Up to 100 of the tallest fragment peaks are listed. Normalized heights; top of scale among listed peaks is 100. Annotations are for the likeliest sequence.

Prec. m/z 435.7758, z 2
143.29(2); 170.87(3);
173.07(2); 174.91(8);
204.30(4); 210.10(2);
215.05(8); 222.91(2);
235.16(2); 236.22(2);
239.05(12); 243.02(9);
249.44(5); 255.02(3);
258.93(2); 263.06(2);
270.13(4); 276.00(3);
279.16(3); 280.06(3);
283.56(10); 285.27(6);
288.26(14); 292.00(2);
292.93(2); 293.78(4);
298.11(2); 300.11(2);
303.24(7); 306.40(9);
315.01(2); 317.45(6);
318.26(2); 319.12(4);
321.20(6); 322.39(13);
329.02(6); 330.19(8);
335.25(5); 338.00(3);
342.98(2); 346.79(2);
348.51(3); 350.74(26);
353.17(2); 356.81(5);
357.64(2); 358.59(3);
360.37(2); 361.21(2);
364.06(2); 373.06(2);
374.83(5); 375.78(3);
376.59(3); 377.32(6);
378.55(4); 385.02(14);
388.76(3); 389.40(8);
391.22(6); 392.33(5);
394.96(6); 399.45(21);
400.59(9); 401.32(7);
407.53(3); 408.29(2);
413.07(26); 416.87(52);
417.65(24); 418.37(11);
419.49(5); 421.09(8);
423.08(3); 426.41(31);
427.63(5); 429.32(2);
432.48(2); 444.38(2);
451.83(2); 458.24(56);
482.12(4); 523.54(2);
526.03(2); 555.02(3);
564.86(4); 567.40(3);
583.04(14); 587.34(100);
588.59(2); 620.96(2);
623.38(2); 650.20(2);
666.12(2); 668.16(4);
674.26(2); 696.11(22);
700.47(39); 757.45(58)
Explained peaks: 288.26 y2 | 350.74 y6(2+) | 401.32 y3 | 413.07 b4 | 426.41 parent-H2O(2+) | 458.24 y4 | 583.04 b6 | 587.34 y5 | 700.47 y6 | 757.45 y7
Peptide candidates:
#1 IGIEGIIR (confidence 99%)
Formula: C39H71N11O11
Monoisotopic mass: 869.5335 Da
Share of listed intensity explained: 44%
Bonds covered: 6 of 7
Protein: Uridine phosphorylase (C8U37_1287, A0A2T5I9H7)
Protein positions: 82-89
Species: Trichococcus patagoniensis
Neutral mass: 869.537 Da
Residues whose order the peaks leave open: I7-R8

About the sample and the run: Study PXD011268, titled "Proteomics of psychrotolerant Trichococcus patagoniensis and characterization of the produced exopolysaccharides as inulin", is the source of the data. Sample source (organism): Trichococcus patagoniensis. Conditions of this sample: strain: DSM 18806T; material: cells; treatment: growth at 30 °C; extract: French press lysate, in-gel tryptic digest; fraction: gel slice c. The protease here was trypsin. Data were collected with CID fragmentation on LTQ Orbitrap. Low-resolution MS/MS; allow 0.5 m/z on fragment masses.